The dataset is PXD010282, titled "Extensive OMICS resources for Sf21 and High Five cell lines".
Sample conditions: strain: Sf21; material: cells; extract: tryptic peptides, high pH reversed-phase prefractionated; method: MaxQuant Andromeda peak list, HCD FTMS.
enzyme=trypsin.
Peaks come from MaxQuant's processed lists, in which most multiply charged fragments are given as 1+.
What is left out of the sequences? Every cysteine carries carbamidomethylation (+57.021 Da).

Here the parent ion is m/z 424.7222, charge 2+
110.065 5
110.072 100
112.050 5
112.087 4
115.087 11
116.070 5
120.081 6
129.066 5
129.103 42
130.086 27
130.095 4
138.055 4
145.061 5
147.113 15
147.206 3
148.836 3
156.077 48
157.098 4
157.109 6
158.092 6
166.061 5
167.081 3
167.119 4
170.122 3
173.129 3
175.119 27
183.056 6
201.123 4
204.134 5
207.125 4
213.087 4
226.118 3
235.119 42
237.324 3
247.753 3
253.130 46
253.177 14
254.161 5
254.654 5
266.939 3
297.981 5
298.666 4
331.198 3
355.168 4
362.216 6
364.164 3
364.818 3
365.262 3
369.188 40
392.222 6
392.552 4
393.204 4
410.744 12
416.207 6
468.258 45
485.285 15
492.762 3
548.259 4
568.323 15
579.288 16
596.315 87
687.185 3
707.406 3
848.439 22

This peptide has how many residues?
Residues: 7.

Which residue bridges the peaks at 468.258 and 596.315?
The gap amounts to 128.057; the matching residue is glutamine (Q) at residue mass 128.059.

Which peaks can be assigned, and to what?
156.077: y1, 253.130: y2, 254.161: b2, 369.188: b3, 468.258: b4, 596.315: b5, 235.119: y2-H2O, 364.164: y3-NH3, 226.118: b4-NH3²⁺, 579.288: b5-NH3, 568.323: a5, 416.207: parent-NH3²⁺, 848.439: parent, 213.087: int(PD), 110.072: immonium H, 112.087: immonium R-NH3

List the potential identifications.
1. RPDVQPH (high, 95%)

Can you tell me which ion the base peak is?
m/z 110.072 is assigned as immonium H, that is, the immonium ion of histidine.

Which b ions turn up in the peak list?
b2, b3, b4 and b5.

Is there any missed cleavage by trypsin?
None were missed.